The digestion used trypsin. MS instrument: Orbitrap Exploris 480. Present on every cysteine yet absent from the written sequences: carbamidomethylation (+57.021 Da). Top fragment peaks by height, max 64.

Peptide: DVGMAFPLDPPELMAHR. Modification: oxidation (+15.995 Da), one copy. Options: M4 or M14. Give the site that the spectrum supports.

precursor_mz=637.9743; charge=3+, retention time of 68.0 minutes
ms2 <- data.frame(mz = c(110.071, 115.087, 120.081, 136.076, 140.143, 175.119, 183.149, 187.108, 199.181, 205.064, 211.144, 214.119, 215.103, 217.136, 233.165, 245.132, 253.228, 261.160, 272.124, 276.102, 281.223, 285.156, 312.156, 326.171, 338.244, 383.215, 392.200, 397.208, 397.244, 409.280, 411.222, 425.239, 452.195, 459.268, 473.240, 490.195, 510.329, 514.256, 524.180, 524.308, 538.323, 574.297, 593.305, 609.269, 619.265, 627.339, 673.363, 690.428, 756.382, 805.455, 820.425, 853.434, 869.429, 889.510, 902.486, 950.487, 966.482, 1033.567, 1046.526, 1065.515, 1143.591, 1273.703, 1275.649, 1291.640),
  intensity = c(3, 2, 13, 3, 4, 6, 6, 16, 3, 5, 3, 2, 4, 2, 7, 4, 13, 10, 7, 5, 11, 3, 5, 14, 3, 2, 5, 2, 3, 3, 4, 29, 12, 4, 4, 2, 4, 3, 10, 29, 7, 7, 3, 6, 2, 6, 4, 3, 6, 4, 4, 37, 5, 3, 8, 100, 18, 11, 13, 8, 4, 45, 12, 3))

Placement on M4 fits y7 at 853.434, y8 at 950.487 and y11 at 1275.649; placement on M14 does not. Result: site M4, DVGM[Oxidation]AFPLDPPELMAHR.

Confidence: very strong, 99%
Peak annotations: 110.071 = imm H, 120.081 = imm F, 175.119 = y1, 187.108 = a2, 215.103 = b2, 272.124 = b3, 276.102 = GM[Oxidation]A internal, 326.171 = PLD internal, 383.215 = y3, 473.240 = FPLD internal, 490.195 = b5, 514.256 = y4, 627.339 = y5, 756.382 = y6, 853.434 = y7, 950.487 = y8, 1065.515 = y9, 1275.649 = y11